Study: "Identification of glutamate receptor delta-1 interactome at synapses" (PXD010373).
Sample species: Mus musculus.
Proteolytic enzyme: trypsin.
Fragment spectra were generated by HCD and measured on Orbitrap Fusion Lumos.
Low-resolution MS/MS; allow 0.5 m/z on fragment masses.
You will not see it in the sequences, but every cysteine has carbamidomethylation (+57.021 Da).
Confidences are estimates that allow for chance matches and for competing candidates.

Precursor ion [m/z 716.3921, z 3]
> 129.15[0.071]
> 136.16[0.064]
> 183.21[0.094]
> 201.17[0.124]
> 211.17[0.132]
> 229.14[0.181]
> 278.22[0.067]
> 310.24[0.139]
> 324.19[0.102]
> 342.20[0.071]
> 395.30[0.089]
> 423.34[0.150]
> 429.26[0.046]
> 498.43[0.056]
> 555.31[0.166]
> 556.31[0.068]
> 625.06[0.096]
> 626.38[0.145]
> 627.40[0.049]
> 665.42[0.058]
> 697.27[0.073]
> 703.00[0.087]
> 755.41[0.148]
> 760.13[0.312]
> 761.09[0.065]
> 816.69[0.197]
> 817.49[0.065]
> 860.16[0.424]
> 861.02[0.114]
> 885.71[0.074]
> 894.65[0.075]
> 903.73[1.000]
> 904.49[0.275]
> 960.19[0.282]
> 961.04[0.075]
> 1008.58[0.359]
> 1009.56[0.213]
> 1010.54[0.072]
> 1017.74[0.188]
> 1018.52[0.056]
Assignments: 555.31 (y4), 278.22 (y4++), 626.38 (y5), 755.41 (y6), 625.06 (y11++), 703.00 (y12++), 760.13 (y13++), 816.69 (y14++), 860.16 (y15++), 903.73 (y16++), 960.19 (y17++), 1017.74 (y18++), 229.14 (b2), 342.20 (b3), 429.26 (b4), 697.27 (b13++), 1008.58 (y18-H2O++), 211.17 (b2-H2O), 324.19 (b3-H2O), 201.17 (a2), 556.31 (y4 isotope), 627.40 (y5 isotope)
Proposed peptide: LDISSLNRPPSVIEAPPWR, secure
Molecular formula: C97H155N27O28 | Backbone bonds with an ion: 11 of 18 | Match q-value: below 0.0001 | Taxon: Mus musculus | Order not shown by the fragments: P9-I13, P16-R19